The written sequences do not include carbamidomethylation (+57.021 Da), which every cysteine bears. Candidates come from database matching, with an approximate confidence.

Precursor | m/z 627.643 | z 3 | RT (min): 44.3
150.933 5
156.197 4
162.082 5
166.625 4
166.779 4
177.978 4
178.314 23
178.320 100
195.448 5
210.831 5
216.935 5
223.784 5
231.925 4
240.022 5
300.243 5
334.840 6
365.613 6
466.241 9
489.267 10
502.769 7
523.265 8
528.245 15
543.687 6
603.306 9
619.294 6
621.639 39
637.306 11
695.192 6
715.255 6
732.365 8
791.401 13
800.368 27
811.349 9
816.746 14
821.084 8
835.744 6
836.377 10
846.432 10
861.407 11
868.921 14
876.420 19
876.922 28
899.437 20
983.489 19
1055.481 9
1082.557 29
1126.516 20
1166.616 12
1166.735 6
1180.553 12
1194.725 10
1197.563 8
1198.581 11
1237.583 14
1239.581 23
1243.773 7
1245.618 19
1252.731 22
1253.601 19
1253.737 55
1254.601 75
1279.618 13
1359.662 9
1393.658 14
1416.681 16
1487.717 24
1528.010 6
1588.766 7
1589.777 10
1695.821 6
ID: QTLENSGVHVYNGATYK (99%)
Mods: none; Explained intensity: 37%; Observed mass: 1879.907 Da
Peaks accounted for:
* 466.24 = z4
* 489.27 = c4
* 523.27 = z5
* 603.31 = c5
* 621.64 = prec-18^3
* 637.31 = z6
* 800.37 = z7
* 846.43 = c8
* 868.92 = z16^2
* 876.42 = c16^2
* 876.92 = y16^2
* 899.44 = z8
* 983.49 = c9
* 1082.56 = c10
* 1245.62 = c11
* 1279.62 = z12
* 1359.66 = c12
* 1393.66 = z13
* 1416.68 = c13
* 1487.72 = c14
* 1588.77 = c15
* 1589.78 = c15 M+1

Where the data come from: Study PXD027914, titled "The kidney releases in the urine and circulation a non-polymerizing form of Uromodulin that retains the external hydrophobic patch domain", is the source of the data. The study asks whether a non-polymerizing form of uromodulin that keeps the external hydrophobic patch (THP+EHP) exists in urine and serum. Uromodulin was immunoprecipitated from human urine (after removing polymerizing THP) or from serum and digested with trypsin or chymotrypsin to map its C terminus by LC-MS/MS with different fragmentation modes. Sample details: organism: Homo sapiens; method: Orbitrap Fusion Lumos, trypsin digest, EThcD. Proteins were digested with trypsin. MS2 fragmentation method: EThcD.